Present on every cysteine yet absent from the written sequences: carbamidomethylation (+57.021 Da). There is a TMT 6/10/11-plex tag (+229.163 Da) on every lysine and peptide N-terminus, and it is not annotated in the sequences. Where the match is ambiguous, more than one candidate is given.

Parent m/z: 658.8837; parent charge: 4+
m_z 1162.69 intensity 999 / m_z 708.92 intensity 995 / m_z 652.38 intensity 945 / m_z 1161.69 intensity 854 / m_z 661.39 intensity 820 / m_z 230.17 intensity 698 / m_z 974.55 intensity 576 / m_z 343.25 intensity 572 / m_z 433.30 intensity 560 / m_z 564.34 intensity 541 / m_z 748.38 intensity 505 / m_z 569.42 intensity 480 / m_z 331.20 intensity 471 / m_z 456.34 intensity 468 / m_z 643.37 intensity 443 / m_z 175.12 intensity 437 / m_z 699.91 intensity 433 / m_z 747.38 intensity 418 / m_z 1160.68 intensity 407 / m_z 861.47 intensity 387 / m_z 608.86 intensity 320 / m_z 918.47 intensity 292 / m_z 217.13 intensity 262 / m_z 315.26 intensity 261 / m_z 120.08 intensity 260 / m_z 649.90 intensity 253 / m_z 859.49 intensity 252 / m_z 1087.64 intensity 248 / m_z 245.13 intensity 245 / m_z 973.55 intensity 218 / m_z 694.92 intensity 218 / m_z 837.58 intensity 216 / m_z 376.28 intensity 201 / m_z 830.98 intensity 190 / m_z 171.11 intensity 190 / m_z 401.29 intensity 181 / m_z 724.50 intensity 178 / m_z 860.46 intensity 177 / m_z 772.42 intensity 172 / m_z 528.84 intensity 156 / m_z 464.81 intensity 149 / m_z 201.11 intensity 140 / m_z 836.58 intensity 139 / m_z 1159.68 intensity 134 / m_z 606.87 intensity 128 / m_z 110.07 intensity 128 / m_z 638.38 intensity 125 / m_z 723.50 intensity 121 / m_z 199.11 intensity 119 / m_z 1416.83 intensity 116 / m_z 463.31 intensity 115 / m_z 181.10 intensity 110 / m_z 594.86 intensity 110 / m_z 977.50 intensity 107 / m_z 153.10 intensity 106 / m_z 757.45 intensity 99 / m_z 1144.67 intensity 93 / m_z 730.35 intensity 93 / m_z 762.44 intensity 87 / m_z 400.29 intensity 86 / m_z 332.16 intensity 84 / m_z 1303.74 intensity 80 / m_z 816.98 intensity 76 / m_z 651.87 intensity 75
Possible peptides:
* KLVEQCSLPFLPTPMGK | 98%
Modifications: only the fixed ones | Molecular formula: C112[13C]12H205N24[15N]3O30S2 | Calculated mass: 2631.5101 Da | Bond coverage: 14 of 16 | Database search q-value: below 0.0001 | Protein's organism: Mus musculus | Measured neutral mass: 2631.506 Da | Order not fixed by the main ion series: K1-V3
Fragment ions:
120.08  F immonium
230.17  intact tag
331.20  y4++
376.28  y1
400.29  b3++
433.30  y2
464.81  b4++
528.84  b5++
564.34  y3
608.86  b6++
643.37  b7-H2O++
652.38  b7++
661.39  y4
699.91  b8-H2O++
708.92  b8++
757.45  b9++
762.44  y5
830.98  b10++
859.49  y6
1303.74  b7
1416.83  b8
Probable second peptide in the scan: LILPGLMSSR, 2+, precursor 658.40. Ions: y1 175.12, b2 456.34, b3 569.42, b5 723.50, y7 747.38, b6 836.58, y8 860.46, y9 973.55

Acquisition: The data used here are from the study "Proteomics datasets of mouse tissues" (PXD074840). Sample species: Mus musculus. Sample details: strain: C57BL/6N; sex: male and female mixed in TMT set. Proteolysis: trypsin. Instrument = Orbitrap Exploris 240; fragmentation = HCD.